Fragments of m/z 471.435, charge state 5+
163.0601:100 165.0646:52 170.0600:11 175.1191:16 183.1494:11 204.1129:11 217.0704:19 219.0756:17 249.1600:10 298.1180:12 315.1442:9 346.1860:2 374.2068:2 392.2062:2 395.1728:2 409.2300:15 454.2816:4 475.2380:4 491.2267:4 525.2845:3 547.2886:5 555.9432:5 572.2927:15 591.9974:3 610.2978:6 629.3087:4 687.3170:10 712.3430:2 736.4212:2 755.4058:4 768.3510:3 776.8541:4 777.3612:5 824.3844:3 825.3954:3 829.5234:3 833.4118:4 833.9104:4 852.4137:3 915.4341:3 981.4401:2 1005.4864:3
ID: WQPLYLEIRNESHDYPHR
Match confidence: 0.99
Modified residues: none
Matched intensity: 32%
Bond coverage: 10 of 17
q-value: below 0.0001
Residues whose order the peaks leave open: W1-Q2, P3-L4, I8-S12, P16-H17
Marked peaks: [(175.1191, "y1"), (298.1180, "b2-NH3"), (315.1442, "b2"), (374.2068, "int PLY"), (392.2062, "y3-NH3"), (395.1728, "b3-NH3"), (409.2300, "y3"), (475.2380, "y11+++"), (525.2845, "b4"), (555.9432, "y13+++"), (572.2927, "y4"), (610.2978, "y14+++"), (687.3170, "y5"), (712.3430, "y11++"), (768.3510, "y12-NH3++"), (776.8541, "y12++"), (777.3612, "y12++ 13C"), (824.3844, "y6"), (825.3954, "b13-NH3++"), (833.4118, "y13++"), (833.9104, "b13++")]

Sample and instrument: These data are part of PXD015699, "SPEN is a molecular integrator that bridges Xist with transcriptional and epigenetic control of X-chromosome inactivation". Organism: Mus musculus. Conditions of this sample: material: nuclear extract; extract: GFP-trap immunoprecipitate. Digestion was done with trypsin. Mass spectrometer Q Exactive HF-X, fragmentation HCD.